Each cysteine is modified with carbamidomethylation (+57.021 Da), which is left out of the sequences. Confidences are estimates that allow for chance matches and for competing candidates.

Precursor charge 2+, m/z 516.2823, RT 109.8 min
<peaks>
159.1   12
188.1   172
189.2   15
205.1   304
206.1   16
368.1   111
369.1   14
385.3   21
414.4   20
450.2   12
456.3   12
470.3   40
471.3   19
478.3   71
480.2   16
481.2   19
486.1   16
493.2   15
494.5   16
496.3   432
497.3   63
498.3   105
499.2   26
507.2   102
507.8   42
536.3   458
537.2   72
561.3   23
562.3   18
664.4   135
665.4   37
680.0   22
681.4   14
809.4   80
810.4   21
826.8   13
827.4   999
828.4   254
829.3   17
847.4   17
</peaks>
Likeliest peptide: VPVTVPAYW [0.90]
Mods: none; Elemental formula: C52H74N10O12; Calculated mass: 1030.5488 Da; Intensity explained: 86%; Taxon: Homo sapiens; Neutral mass: 1030.550 Da; Residues the ladder does not order: V1-V5, P6-A7
Annotated peaks:
<peaks>
159.1   12 immonium W
188.1   172 y1-NH3
189.2   15 unassigned
205.1   304 y1
206.1   16 unassigned
368.1   111 y2
369.1   14 y2 M+1
385.3   21 unassigned
414.4   20 unassigned
450.2   12 unassigned
456.3   12 unassigned
470.3   40 unassigned
471.3   19 unassigned
478.3   71 b5-H2O
480.2   16 unassigned
481.2   19 unassigned
486.1   16 unassigned
493.2   15 unassigned
494.5   16 unassigned
496.3   432 b5
497.3   63 b5 M+1
498.3   105 unassigned
499.2   26 unassigned
507.2   102 p-H2O++
507.8   42 unassigned
536.3   458 y4
537.2   72 y4 M+1
561.3   23 unassigned
562.3   18 unassigned
664.4   135 b7
665.4   37 b7 M+1
680.0   22 unassigned
681.4   14 unassigned
809.4   80 b8-H2O
810.4   21 b8-H2O M+1
826.8   13 unassigned
827.4   999 b8
828.4   254 b8 M+1
829.3   17 unassigned
847.4   17 unassigned
</peaks>

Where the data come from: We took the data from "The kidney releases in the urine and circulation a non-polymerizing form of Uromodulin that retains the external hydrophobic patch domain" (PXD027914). The sample derives from Homo sapiens. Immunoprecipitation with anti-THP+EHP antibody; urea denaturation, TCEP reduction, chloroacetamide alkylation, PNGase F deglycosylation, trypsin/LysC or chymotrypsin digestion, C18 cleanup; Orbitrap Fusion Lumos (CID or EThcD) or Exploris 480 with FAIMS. Sample conditions: method: Orbitrap Fusion Lumos, chymotrypsin digest, CID. Digest: chymotrypsin. The method of fragmentation was CID. Fragment m/z values are accurate only to about 0.5.